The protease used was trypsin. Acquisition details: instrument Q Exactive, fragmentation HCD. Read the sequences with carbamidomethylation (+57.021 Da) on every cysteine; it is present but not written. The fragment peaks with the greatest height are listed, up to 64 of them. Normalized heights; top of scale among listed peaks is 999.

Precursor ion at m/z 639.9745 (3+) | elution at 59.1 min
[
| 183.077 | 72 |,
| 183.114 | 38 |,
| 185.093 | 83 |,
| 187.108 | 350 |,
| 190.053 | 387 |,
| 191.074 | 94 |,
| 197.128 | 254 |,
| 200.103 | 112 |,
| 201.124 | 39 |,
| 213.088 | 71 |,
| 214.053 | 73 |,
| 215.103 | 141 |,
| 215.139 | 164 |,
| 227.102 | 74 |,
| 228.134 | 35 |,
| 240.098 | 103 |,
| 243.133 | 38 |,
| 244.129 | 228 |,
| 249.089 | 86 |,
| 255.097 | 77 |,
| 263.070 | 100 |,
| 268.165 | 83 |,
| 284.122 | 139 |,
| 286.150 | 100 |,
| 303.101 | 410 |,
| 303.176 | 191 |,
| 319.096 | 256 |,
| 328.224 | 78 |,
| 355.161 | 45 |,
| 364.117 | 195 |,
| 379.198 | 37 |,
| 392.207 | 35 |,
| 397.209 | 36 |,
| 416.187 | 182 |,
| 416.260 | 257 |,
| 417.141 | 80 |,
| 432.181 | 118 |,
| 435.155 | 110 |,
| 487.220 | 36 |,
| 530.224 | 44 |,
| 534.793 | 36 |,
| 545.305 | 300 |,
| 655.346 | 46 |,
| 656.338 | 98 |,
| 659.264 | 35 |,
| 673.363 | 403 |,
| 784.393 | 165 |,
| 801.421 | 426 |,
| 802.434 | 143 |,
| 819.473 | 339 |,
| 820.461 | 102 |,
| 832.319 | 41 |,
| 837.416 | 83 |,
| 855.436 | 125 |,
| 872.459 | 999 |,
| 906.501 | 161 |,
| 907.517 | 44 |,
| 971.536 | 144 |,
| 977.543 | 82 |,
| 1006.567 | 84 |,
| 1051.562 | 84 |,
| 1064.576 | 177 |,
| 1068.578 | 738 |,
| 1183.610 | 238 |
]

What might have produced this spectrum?
- (ac)-MELATM(ox)DPVAQQELQR - 85%
- (ac)-M(ox)ELATMDPVAQQELQR - 10%
Localization is not certain.

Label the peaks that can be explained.
185.093 [internal DP-CO] | 197.128 [internal PV] | 200.103 [internal AQ] | 213.088 [internal DP] | 215.139 [internal EL-CO] | 243.133 [internal EL] | 249.089 [internal TM(ox)] | 263.070 [internal M(ox)D] | 268.165 [internal PVA] | 286.150 [y2-NH3+] | 303.101 [b2+] | 303.176 [y2+] | 364.117 [internal TM(ox)D] | 392.207 [y6-H2O++] | 416.187 [b3+] | 416.260 [y3+] | 435.155 [internal ATM(ox)D] | 487.220 [b4+] | 534.793 [y9++] | 545.305 [y4+] | 655.346 [y5-H2O+] | 656.338 [y5-NH3+] | 673.363 [y5+] | 784.393 [y6-NH3+] | 801.421 [y6+] | 832.319 [b7-H2O+] | 855.436 [y7-NH3+] | 872.459 [y7+] | 971.536 [y8+] | 1051.562 [y9-NH3+] | 1068.578 [y9+] | 1183.610 [y10+]

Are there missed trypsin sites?
None present.

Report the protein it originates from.
Uncharacterized protein (LMXM_34_3720, E9B6Q0), residues 1 to 16.

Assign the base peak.
Assignment for m/z 872.459: y7+, i.e. the last 7 residues (AQQELQR), charge 1+.